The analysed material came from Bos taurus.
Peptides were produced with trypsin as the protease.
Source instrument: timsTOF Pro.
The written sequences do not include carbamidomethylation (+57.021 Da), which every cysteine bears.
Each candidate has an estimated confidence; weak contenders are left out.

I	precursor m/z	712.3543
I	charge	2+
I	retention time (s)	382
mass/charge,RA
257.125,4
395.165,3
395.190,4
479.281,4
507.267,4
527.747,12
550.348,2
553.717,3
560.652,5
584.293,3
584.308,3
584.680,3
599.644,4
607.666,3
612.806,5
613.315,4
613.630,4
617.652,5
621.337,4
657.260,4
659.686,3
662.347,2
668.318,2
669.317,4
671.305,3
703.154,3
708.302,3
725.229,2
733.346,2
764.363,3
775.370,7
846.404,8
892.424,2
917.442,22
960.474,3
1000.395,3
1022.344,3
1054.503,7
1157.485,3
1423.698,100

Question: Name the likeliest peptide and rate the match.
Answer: AQGLHAADQNAATR - 99%

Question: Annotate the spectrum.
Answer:
257.125: b3+
395.165: int. HAAD
507.267: b5+
527.747: y10++
584.293: y11++
612.806: y12++
668.318: y13-NH3++
764.363: b8+
775.370: y7+
846.404: y8+
892.424: b9+
917.442: y9+
1054.503: y10+
1423.698: parent+